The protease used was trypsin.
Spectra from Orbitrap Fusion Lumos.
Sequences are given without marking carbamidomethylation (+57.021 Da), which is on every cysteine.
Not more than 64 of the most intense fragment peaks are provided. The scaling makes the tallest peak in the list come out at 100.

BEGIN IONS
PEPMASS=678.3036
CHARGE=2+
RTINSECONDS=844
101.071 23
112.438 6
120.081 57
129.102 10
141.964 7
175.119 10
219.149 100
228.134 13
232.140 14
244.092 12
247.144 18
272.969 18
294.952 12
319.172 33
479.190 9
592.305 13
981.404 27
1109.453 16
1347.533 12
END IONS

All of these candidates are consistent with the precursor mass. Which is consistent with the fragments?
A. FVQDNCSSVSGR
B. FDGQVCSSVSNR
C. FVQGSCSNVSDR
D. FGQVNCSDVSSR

It's A: FVQDNCSSVSGR. Matched fragment ions of the b and y series: 7 for A, 1 for B, 4 for C and 1 for D.

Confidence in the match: 0.99
Fragment ions:
101.071,Q immonium
120.081,F immonium
175.119,y1
219.149,a2
228.134,int(VQ)
232.140,y2
244.092,int(QD)
247.144,b2
319.172,y3
592.305,y6
981.404,y9
1109.453,y10